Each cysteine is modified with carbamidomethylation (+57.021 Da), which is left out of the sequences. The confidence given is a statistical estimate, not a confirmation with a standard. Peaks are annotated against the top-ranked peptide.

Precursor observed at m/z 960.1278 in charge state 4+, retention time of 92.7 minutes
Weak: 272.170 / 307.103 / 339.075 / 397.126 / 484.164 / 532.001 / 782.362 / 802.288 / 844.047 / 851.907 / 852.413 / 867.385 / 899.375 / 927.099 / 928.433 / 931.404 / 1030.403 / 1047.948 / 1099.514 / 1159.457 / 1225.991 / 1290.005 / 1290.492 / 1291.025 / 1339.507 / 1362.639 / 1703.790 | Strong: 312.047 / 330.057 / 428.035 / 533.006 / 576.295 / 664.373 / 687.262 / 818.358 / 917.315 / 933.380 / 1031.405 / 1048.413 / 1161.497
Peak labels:
818.358 y7
933.380 y8 +D
1048.413 y9 +D
1161.497 y10 +L
664.373 b6
1362.639 b12
1159.457 b20++
1030.403 y9-H2O
1290.005 b23-H3PO4++
1031.405 y9-H2O M+1
Suggested sequence: LKDLGHPVEEEDES(+79.97)GDQEDDDDELDDGDRDQDI, possible, 60%

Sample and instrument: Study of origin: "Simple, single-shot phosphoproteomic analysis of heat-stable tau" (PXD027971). Organisms in this study: Macaca mulatta and Rattus norvegicus. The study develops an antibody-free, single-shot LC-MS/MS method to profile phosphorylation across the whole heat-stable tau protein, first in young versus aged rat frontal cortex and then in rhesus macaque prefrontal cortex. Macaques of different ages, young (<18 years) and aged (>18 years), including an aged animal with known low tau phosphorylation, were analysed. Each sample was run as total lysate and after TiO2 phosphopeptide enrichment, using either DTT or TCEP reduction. The peptides come from proteins digested with trypsin. MS/MS acquired on Q Exactive.